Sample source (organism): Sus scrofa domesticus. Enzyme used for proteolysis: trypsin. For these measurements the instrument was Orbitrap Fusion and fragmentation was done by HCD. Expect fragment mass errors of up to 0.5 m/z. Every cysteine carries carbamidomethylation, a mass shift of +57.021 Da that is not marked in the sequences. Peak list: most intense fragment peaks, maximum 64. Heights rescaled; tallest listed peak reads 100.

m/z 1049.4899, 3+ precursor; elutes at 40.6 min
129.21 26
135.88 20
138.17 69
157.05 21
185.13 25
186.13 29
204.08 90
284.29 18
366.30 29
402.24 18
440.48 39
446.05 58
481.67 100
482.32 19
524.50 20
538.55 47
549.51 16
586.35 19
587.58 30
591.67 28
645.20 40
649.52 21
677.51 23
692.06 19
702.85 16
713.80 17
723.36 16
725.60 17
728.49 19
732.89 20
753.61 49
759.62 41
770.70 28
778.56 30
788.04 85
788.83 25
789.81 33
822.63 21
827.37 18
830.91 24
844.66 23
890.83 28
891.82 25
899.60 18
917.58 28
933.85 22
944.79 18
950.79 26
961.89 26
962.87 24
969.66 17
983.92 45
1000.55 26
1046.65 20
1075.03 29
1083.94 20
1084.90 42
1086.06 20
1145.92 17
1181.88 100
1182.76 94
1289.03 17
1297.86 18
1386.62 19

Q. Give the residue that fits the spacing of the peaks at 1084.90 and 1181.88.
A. The gap amounts to 96.98; the matching residue is proline (P) at residue mass 97.05.

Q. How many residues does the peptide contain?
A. 28 residues.

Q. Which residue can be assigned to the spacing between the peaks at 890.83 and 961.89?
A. The separation is 71.06, consistent with alanine (A) at residue mass 71.04.

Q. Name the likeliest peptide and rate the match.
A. ALVRPSEHALVDNDGLYDPDCDQQGSFK
Chance of being right: 0.99

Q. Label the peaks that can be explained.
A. b4 = 440.48, b8^2+ = 446.05, b9^2+ = 481.67, y5-NH3 = 549.51, b11^2+ = 587.58, y10^2+ = 591.67, b12^2+ = 645.20, b7 = 753.61, b14^2+ = 759.62, b15^2+ = 788.04, b16^2+ = 844.66, b8 = 890.83, a9 = 933.85, b9-NH3 = 944.79, b9 = 961.89, y8 = 969.66, b18^2+ = 983.92, b10 = 1075.03, y9 = 1084.90, y9 iso1 = 1086.06, y10 = 1181.88, y10 iso1 = 1182.76, b12 = 1289.03

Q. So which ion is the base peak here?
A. The peak at m/z 1181.88 comes from y10, that is, the last 10 residues (PDCDQQGSFK), charge 1+.

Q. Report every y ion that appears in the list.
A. y8, y9 and y10.